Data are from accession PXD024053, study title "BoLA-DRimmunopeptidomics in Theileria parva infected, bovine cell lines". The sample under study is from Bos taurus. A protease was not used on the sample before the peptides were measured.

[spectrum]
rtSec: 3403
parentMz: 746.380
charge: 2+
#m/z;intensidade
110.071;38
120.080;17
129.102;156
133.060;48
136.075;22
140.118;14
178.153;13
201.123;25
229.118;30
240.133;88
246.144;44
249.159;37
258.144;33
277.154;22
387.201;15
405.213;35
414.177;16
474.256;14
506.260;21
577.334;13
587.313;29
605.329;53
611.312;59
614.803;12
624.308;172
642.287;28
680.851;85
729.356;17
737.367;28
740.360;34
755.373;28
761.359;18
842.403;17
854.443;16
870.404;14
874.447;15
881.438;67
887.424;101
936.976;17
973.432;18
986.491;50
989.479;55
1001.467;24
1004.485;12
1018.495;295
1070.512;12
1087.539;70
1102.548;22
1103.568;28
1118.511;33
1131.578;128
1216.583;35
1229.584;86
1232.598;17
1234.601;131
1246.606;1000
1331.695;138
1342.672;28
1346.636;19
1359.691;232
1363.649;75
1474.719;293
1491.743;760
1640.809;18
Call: KEFTVFEHIDIN (high, 99%)
Molecular formula: C69H102N16O21
Explained intensity: 76%
Bond coverage: 11 of 11
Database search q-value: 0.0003
Peak annotations: 1246.61 is b10, 1491.74 is parent, 1018.50 is b8, 1359.69 is b11, 1331.70 is a11, 1234.60 is y10, 1131.58 is b9, 887.42 is y7, 240.13 is b2-H2O, 1229.58 is b10-NH3, 1363.65 is y11, 1087.54 is y9, 881.44 is b7, 611.31 is y5, 605.33 is b5, 986.49 is y8, 133.06 is y1, 246.14 is y2, 110.07 is imm H, 405.21 is b3, 740.36 is y6, 258.14 is b2, 229.12 is y2-NH3, 587.31 is b5-H2O, 1342.67 is b11-NH3, 737.37 is parent-H2O²⁺, 201.12 is internal TV, 1001.47 is b8-NH3, 506.26 is b4, 120.08 is imm F, 414.18 is internal FEH, 387.20 is b3-H2O, 474.26 is y4, 870.40 is y7-NH3, 577.33 is a5, 614.80 is b10-H2O²⁺, 1070.51 is y9-NH3